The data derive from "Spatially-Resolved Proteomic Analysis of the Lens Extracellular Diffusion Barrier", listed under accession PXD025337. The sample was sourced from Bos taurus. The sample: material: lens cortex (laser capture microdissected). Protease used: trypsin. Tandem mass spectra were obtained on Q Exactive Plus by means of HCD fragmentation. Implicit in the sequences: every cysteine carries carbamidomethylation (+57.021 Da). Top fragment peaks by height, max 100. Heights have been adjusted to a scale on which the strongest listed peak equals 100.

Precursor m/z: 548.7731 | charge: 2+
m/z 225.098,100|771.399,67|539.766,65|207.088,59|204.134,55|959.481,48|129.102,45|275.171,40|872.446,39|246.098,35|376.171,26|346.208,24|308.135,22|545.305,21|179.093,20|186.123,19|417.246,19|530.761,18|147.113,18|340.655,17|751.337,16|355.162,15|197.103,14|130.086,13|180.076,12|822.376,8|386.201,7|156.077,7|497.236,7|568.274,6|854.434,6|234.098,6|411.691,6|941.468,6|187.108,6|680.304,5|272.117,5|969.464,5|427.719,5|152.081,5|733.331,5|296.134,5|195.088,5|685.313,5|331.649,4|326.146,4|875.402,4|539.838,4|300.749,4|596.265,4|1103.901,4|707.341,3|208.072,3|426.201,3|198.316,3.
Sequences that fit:
  HSTPEQAAAGK (near certain, 99%)
Molecular formula: C45H73N15O17; Theoretical neutral mass: 1095.5309 Da; Precursor mass error: +0.7 ppm; Matched intensity: 84%; Bond coverage: 9 of 10; Organism: Bos taurus
Labelled peaks: 129.102 y1-H2O, 130.086 y1-NH3, 147.113 y1, 186.123 y2-H2O, 187.108 y2-NH3, 197.103 a2, 204.134 y2, 207.088 b2-H2O, 225.098 b2, 275.171 y3, 308.135 b3-H2O, 326.146 b3, 331.649 b6-H2O++, 340.655 b6++, 346.208 y4, 355.162 PEQ internal, 376.171 b7++, 386.201 y8++, 411.691 b8++, 417.246 y5, 426.201 PEQA internal, 427.719 y9-H2O++, 497.236 PEQAA internal, 539.766 parent-H2O++, 545.305 y6, 568.274 PEQAAA internal, 680.304 b6, 733.331 b7-H2O, 751.337 b7, 771.399 y8, 822.376 b8, 854.434 y9-H2O, 872.446 y9, 875.402 b9-H2O, 941.468 y10-H2O, 959.481 y10